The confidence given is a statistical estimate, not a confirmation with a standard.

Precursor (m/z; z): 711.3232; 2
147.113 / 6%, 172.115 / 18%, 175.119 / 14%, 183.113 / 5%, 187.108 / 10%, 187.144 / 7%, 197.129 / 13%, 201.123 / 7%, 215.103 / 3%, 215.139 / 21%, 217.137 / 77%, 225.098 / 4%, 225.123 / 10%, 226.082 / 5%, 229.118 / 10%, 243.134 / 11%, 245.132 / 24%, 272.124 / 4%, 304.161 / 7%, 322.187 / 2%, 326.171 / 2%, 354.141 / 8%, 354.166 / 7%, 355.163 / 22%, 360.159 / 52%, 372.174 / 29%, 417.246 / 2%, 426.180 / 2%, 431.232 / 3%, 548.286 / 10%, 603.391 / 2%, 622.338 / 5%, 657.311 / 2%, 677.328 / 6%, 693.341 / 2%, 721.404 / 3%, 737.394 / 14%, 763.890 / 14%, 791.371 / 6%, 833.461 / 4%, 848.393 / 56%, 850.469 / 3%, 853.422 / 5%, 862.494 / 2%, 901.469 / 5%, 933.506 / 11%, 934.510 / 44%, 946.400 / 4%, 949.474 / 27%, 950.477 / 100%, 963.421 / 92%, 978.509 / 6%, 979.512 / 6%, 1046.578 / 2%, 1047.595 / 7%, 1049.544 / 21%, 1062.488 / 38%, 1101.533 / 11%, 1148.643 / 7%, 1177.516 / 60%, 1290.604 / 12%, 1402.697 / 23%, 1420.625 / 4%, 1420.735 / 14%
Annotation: 175.119 -> y1 | 304.161 -> y2 | 417.246 -> y3 | 548.286 -> y4 | 677.328 -> y5 | 791.371 -> y6 | 848.393 -> y7 | 963.421 -> y8 | 1062.488 -> y9 | 1177.516 -> y10 | 1290.604 -> y11 | 245.132 -> b2 | 360.159 -> b3 | 946.400 -> y8-NH3 | 217.137 -> a2 | 187.108 -> int(DV-CO) | 201.123 -> int(LD-CO) | 215.103 -> int(DV) | 215.139 -> int(IE-CO) | 225.123 -> int(IE-H2O) | 229.118 -> int(LD) | 243.134 -> int(IE) | 272.124 -> int(VDG)
First choice: MLDVDGNEMIER
How sure: very high, 99%
Formula: C57H96N16O22S2 | Calculated monoisotopic mass: 1420.6327 Da | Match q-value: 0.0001 | Species: Mus musculus

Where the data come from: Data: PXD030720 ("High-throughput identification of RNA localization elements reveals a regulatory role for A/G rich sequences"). Sampled organism(s): Mus musculus. Sample details: material: RNA pull-down eluate from differentiated neuronal cell lysate; extract: desthiobiotinylated RNA affinity purification. Proteins were digested with trypsin. Instrument for these spectra: Q Exactive HF. Peaks come from MaxQuant's processed lists, in which most multiply charged fragments are given as 1+.